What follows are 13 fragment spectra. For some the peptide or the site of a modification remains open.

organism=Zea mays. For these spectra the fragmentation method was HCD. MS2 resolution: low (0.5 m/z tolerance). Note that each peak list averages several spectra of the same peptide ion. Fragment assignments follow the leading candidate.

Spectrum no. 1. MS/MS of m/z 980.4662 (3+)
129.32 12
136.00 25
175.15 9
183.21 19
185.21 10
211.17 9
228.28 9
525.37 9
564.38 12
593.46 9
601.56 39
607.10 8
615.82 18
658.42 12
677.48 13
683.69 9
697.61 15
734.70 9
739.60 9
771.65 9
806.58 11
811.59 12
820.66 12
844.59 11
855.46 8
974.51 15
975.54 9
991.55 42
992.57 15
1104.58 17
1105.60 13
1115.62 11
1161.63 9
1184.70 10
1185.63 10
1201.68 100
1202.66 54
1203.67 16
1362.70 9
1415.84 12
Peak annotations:
ion	m/z
y1	175.15
y6	564.38
y7	677.48
y8	806.58
y12	1201.68
y12 2+	601.56
y14	1415.84
y26 2+	1362.70
b8	844.59
b10	1104.58
b11	1161.63
b15 2+	820.66
y12-NH3	1184.70
b15-H2O 2+	811.59
y10 or b9	991.55
b10 isotope	1105.60
y12 isotope	1202.66
Top candidate: QSSADHAFM(ox)IGSYLDVPIGQEITSSGGR
Confidence in the match: confident
Also possible: none found
Chemical formula: C125H195N35O45S

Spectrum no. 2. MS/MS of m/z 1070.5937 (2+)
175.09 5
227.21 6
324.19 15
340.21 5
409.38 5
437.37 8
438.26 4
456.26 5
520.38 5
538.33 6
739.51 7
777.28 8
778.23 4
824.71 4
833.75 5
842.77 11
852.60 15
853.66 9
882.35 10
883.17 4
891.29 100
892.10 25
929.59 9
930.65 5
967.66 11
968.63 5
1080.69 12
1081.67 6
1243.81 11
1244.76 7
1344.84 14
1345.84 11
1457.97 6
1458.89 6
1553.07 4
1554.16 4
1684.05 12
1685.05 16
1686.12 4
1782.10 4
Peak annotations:
ion	m/z
y1	175.09
y6	739.51
y7	852.60
y8	967.66
y9	1080.69
y10	1243.81
y11	1344.84
y12	1457.97
y14	1684.05
y14 2+	842.77
y15 2+	891.29
y14-H2O 2+	833.75
y15-H2O 2+	882.35
y7 isotope	853.66
y8 isotope	968.63
y9 isotope	1081.67
y10 isotope	1244.76
y11 isotope	1345.84
y12 isotope	1458.89
y14 isotope	1685.05
Top candidate: LVFPPELTYLDLSHNLIR
Confidence in the match: confident
Also possible: none found
Chemical formula: C101H158N24O27

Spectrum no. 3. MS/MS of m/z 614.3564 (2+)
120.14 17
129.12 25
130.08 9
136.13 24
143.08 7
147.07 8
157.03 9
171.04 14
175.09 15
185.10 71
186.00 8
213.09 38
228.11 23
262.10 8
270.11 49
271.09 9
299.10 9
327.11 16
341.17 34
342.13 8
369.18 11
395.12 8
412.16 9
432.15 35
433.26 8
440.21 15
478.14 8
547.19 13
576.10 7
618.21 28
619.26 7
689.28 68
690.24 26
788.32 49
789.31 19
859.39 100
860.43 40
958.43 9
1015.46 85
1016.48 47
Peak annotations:
ion	m/z
y1	175.09
y2	262.10
y4	432.15
y5	547.19
y6	618.21
y7	689.28
y8	788.32
y8 2+	395.12
y9	859.39
y10	958.43
y11	1015.46
b2	213.09
b3	270.11
b4	369.18
b5	440.21
y1-H2O	157.03
a2	185.10
a4	341.17
a5	412.16
y4 isotope	433.26
y6 isotope	619.26
y7 isotope	690.24
y8 isotope	789.31
y9 isotope	860.43
y11 isotope	1016.48
Top candidate: LVGVAVAADAVSR
Confidence in the match: confident
Also possible: none found
Chemical formula: C53H94N16O17

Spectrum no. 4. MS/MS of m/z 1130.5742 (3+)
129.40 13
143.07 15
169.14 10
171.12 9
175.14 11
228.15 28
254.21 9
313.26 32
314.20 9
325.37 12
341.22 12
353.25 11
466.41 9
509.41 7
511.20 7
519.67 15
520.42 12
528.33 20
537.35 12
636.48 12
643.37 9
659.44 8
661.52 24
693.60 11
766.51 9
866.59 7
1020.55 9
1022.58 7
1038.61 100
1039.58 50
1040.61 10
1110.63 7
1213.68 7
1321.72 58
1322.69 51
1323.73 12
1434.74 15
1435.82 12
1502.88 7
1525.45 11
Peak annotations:
ion	m/z
y1	175.14
y4	528.33
y5	643.37
y9	1038.61
y9 2+	519.67
y12	1321.72
y12 2+	661.52
y13	1434.74
y28 2+	1525.45
b2	171.12
b3	228.15
b4	341.22
b6	537.35
b8	693.60
y4-NH3	511.20
y7-H2O	866.59
y9-H2O	1020.55
a2	143.07
a4	313.26
a6	509.41
y9 isotope	1039.58
y12 isotope	1322.69
Top candidate: LGGIPVGVIAVETQTMM(ox)Q(deam)IIPADPGQLDSHER
Confidence in the match: unlikely
Also possible: LGGIPVGVIAVETQTM(ox)MQ(deam)IIPADPGQLDSHER, unlikely; LGGIPVGVIAVETQ(deam)TM(ox)MQIIPADPGQLDSHER, unlikely; LGGIPVGVIAVETQTM(ox)MQIIPADPGQ(deam)LDSHER, unlikely
Too few site-determining ions to place the modification firmly.

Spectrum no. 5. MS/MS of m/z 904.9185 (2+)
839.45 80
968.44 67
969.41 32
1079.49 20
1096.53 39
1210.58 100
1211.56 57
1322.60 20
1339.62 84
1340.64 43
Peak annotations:
ion	m/z
y6	839.45
y7	968.44
y8	1096.53
y9	1210.58
y10	1339.62
y8-NH3	1079.49
y10-NH3	1322.60
y7 isotope	969.41
y9 isotope	1211.56
y10 isotope	1340.64
Top candidate: LVEKENQEYDEQER
Confidence in the match: probable
Also possible: none found
Chemical formula: C75H117N21O31

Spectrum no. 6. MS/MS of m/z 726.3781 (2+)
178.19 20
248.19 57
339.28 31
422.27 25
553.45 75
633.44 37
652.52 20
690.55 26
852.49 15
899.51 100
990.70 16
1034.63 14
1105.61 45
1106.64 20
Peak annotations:
ion	m/z
y2	248.19
y6	633.44
y8	899.51
b6	553.45
b7	690.55
b10	990.70
b11	1105.61
a4	339.28
b11 isotope	1106.64
Top candidate: PGVLSVHEGNDVTK
Confidence in the match: probable
Also possible: none found
Chemical formula: C62H102N18O22

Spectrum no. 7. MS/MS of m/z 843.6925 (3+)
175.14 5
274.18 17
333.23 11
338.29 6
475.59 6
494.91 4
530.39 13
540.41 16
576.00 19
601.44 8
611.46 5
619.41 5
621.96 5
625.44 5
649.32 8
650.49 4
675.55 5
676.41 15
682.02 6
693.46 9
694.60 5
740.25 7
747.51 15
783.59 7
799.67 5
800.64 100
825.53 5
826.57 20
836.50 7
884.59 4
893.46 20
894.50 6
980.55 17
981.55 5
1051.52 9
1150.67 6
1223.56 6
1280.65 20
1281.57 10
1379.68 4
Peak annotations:
ion	m/z
y1	175.14
y3	333.23
y7	619.41
y8	676.41
y9	836.50
y10	893.46
y11	980.55
y12	1051.52
y14	1223.56
y15	1280.65
y16	1379.68
y21 3+	675.55
b3	338.29
b9 2+	540.41
b10	1150.67
b10 2+	576.00
b14 2+	740.25
y7-H2O	601.44
y10 isotope	894.50
y11 isotope	981.55
y15 isotope	1281.57
Top candidate: LSHPAHEFC(cam)AVGGDASGC(cam)GGGGDGTR
Confidence in the match: confident
Also possible: none found
Chemical formula: C101H153N35O38S2

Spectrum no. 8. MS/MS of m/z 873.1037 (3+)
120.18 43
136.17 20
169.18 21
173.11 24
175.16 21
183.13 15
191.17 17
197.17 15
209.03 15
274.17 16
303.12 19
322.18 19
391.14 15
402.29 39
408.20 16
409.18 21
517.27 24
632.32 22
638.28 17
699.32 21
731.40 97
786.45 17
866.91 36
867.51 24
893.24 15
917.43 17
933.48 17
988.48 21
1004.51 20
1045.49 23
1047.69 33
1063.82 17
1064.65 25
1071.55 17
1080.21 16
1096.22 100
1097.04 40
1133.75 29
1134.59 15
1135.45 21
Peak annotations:
ion	m/z
y2	303.12
y3	402.29
y4	517.27
y5	632.32
y6	731.40
y7	917.43
y8	988.48
y9	1135.45
y19 2+	1047.69
y20 2+	1096.22
b11	1064.65
b2-H2O	209.03
b3-H2O	322.18
b4-H2O	409.18
p-H2O 3+	866.91
immonium F	120.18
Top candidate: Q(deam)PLSPPALSGDLGTFM(ox)AWVDDVRK
Confidence in the match: likely
Also possible: Q(deam)PLSPPALSGDLGTFMAW(ox)VDDVRK, unlikely
Too few site-determining ions to place the modification firmly.

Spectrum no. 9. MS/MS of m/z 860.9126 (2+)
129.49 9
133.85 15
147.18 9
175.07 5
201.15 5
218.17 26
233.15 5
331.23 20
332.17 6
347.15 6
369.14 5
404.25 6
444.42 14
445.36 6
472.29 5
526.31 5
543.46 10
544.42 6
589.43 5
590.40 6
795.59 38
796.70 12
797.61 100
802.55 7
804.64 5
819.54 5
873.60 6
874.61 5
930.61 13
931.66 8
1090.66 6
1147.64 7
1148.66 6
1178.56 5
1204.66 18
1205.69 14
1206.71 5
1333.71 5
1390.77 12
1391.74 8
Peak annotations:
ion	m/z
y1	147.18
y2	218.17
y4	444.42
y5	543.46
y7	802.55
y8	873.60
y9	930.61
y10	1090.66
y11	1147.64
y12	1204.66
y13	1333.71
y14	1390.77
y16 2+	804.64
b12	1178.56
y2-NH3	201.15
y16-H2O 2+	795.59
b3 or y3	331.23
y9 isotope	931.66
y12 isotope	1205.69
y14 isotope	1391.74
Top candidate: LGC(cam)GEGGC(cam)GAC(cam)VVLIAK
Confidence in the match: confident
Also possible: none found
Chemical formula: C70H121N21O23S3

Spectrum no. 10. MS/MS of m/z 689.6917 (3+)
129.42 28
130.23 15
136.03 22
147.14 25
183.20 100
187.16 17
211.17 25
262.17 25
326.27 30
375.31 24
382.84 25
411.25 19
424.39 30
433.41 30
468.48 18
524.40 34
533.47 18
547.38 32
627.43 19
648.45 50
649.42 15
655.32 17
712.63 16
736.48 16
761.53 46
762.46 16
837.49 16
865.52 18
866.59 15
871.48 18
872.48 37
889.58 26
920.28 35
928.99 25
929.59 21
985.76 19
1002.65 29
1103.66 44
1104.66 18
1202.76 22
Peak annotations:
ion	m/z
y1	147.14
y2	262.17
y3	375.31
y5	547.38
y6	648.45
y7	761.53
y8	889.58
y9	1002.65
y10	1103.66
y11	1202.76
y17 2+	928.99
y18 2+	985.76
b2	211.17
b3	326.27
b6	627.43
b7 2+	382.84
b8	865.52
b8 2+	433.41
b10 2+	533.47
y8-NH3	872.48
y17-H2O 2+	920.28
b10-H2O 2+	524.40
a2	183.20
a7	736.48
a8	837.49
y16 2+ or y8-H2O	871.48
y6 isotope	649.42
y7 isotope	762.46
y10 isotope	1104.66
Top candidate: PIDVSDHTVTLQLTGDLDK
Confidence in the match: confident
Also possible: none found
Chemical formula: C89H147N23O33

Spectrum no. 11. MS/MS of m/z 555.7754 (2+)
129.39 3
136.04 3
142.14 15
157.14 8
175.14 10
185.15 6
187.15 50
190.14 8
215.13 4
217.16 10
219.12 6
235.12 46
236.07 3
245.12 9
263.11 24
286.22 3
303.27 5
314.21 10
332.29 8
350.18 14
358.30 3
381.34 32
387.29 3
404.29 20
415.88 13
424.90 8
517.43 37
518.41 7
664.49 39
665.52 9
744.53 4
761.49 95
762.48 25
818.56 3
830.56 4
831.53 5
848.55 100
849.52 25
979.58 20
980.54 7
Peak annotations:
ion	m/z
y1	175.14
y2	303.27
y3	404.29
y4	517.43
y5	664.49
y6	761.49
y6 2+	381.34
y7	848.55
y7 2+	424.90
y8	979.58
b2	263.11
b3	350.18
y1-H2O	157.14
y2-NH3	286.22
y3-NH3	387.29
y6-NH3	744.53
y7-H2O	830.56
y7-NH3	831.53
y7-H2O 2+	415.88
b2-H2O	245.12
b3-H2O	332.29
a2	235.12
y4 isotope	518.41
y5 isotope	665.52
y6 isotope	762.48
y7 isotope	849.52
y8 isotope	980.54
Top candidate: MMSPFLTQR
Confidence in the match: confident
Also possible: none found
Chemical formula: C48H79N13O13S2

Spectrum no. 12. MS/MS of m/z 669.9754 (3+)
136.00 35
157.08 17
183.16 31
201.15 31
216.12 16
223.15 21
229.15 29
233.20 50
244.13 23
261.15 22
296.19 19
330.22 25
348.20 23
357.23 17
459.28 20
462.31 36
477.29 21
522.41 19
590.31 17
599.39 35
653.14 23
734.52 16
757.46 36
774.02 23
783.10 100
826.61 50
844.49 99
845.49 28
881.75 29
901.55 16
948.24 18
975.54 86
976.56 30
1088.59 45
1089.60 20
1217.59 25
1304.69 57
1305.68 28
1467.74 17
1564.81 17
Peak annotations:
ion	m/z
y3	462.31
y4	599.39
y6	757.46
y7	844.49
y8	975.54
y9	1088.59
y10	1217.59
y11	1304.69
y11 2+	653.14
y12	1467.74
y12 2+	734.52
y13	1564.81
y13 2+	783.10
y13 3+	522.41
y14 2+	826.61
y16 2+	948.24
b2	229.15
b3	357.23
a2	201.15
b14 2+ or y13-H2O 2+	774.02
immonium Y	136.00
y7 isotope	845.49
y8 isotope	976.56
y9 isotope	1089.60
y11 isotope	1305.68
Top candidate: LDQSPYSELMSSAHWEK
Confidence in the match: confident
Also possible: none found
Chemical formula: C88H130N22O30S

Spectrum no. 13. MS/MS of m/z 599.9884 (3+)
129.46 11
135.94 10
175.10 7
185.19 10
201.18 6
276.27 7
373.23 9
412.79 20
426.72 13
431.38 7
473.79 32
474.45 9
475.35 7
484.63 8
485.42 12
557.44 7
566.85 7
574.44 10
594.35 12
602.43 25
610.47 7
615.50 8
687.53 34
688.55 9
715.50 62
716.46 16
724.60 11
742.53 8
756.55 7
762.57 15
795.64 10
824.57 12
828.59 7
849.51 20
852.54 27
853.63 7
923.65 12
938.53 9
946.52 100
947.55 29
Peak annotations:
ion	m/z
y1	175.10
y2	276.27
y3	373.23
y5	615.50
y7	849.51
y8	946.52
y8 2+	473.79
b4	474.45
b5	602.43
b6	715.50
b7	852.54
b7 2+	426.72
a5	574.44
a6	687.53
p-H2O 3+	594.35
b6 isotope	716.46
b7 isotope	853.63
y8 isotope	947.55
Top candidate: RAVFQLHPSFQNPTR
Confidence in the match: confident
Also possible: none found
Chemical formula: C81H124N26O21